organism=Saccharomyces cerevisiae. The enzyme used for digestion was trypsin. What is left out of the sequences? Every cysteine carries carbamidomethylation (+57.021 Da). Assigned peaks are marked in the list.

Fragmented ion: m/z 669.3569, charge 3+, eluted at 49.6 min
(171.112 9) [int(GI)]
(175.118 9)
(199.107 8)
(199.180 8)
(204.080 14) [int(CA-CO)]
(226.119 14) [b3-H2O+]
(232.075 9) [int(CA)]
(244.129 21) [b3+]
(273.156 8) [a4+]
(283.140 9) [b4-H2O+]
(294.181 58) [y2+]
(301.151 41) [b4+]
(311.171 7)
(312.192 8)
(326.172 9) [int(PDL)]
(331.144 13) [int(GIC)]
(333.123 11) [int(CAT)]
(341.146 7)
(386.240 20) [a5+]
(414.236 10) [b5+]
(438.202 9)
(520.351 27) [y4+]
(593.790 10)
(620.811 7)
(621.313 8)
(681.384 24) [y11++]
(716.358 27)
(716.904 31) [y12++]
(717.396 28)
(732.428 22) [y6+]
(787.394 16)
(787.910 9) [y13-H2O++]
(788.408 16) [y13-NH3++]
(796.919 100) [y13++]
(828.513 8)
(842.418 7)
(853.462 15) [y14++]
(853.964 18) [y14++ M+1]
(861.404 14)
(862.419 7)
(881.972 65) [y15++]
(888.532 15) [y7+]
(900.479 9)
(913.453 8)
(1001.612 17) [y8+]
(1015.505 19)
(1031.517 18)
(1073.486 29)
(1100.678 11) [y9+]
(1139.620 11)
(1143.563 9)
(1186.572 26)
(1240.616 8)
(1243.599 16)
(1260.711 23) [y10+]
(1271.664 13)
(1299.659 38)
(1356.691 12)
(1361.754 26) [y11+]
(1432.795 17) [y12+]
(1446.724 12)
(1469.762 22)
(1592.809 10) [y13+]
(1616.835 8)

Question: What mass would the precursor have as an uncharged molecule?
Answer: The neutral mass is 2005.049 Da, from (m/z − 1.00728) × 3.

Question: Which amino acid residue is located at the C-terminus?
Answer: Residue: lysine (K).

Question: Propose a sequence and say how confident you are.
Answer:
1) SGVGICATCVLRPDLLFK [firm]

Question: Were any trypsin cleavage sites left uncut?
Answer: There are none.